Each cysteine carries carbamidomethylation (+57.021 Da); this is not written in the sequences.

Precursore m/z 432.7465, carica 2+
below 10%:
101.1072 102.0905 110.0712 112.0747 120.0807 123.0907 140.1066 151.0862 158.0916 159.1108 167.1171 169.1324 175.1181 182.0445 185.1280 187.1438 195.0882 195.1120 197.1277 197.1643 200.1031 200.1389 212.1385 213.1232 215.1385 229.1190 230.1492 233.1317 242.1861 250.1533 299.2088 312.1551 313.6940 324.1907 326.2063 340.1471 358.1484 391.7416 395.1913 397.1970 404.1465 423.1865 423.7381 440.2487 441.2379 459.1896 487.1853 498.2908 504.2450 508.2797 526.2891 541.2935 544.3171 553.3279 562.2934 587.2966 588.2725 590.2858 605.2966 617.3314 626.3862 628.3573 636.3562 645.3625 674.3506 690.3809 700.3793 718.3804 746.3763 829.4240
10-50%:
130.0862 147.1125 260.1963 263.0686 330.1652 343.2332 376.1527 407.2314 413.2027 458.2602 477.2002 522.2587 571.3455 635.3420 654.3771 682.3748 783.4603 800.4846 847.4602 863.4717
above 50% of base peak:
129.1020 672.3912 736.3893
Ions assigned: 129.1020 = y1-H2O+, 672.3912 = y6-CH4SO+, 736.3893 = y6+, 571.3455 = y5-CH4SO+, 635.3420 = y5+, 522.2587 = y4+, 458.2602 = b4+, 147.1125 = y1+, 343.2332 = b3+, 407.2314 = y3+, 130.0862 = y1-NH3+, 477.2002 = TLDM(+15.99) internal, 376.1527 = LDM(+15.99) internal, 654.3771 = b6-CH4SO+, 330.1652 = TLD internal, 260.1963 = y2+, 312.1551 = TLD-H2O internal, 718.3804 = b6+, 101.1072 = a1+, 213.1232 = b2-NH3+, 441.2379 = b4-NH3+, 541.2935 = b5-CH4SO+, 423.7381 = precursor-H2O++, 440.2487 = b4-H2O+, 230.1492 = b2+, 212.1385 = b2-H2O+, 690.3809 = a6+, 605.2966 = b5+, 588.2725 = b5-NH3+, 617.3314 = y5-H2O+, 326.2063 = b3-NH3+, 504.2450 = y4-H2O+, 242.1861 = y2-H2O+
Top candidate: KTLDM(+15.99)IK, probability 99%
Modifications: oxidation on M5; Elemental formula: C37H69N9O12S; Calculated monoisotopic mass: 863.4786 Da; Precursor error: -0.2 ppm; Explained intensity: 68%; Order not fixed by the main ion series: none

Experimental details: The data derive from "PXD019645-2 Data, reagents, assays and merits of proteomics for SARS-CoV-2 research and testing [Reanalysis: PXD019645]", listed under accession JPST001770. Proteins were digested with trypsin. Spectrometer: Orbitrap Fusion Lumos.